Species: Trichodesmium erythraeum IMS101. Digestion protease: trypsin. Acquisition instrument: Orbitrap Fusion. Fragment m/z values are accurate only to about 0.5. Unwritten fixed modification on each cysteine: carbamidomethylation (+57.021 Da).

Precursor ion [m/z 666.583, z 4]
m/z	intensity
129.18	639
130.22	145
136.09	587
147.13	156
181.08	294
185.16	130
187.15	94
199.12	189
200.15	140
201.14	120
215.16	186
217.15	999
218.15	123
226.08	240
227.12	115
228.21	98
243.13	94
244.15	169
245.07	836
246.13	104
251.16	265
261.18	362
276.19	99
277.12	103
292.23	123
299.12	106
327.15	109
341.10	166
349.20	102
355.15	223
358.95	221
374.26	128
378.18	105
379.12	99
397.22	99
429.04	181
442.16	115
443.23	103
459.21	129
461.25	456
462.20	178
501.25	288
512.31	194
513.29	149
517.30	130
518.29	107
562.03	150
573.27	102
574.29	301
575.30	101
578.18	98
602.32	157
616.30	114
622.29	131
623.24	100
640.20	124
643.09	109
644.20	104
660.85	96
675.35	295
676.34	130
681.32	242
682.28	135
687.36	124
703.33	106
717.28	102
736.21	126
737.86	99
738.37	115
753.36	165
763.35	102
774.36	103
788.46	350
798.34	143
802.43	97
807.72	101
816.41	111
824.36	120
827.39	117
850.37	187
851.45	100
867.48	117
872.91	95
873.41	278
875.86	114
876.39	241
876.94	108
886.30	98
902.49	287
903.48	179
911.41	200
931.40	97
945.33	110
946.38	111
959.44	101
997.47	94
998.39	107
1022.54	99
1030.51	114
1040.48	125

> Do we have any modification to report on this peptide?
No reportable modification.

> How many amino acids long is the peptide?
22 amino acid residues.

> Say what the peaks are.
147.13 is y1 | 261.18 is y2 | 374.26 is y3 | 461.25 is y4 | 574.29 is y5 | 675.35 is y6 | 788.46 is y7 | 902.49 is y8 | 1030.51 is y9 | 737.86 is y13²⁺ | 802.43 is y14²⁺ | 245.07 is b2 | 459.21 is b4 | 622.29 is b5 | 129.18 is y1-H2O | 243.13 is y2-H2O | 217.15 is a2 | 136.09 is imm(Y) | 462.20 is y4+i | 575.30 is y5+i | 676.34 is y6+i | 903.48 is y8+i

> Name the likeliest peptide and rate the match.
DEVDYYKFELSEDKNLTISLNK (confidence 99%)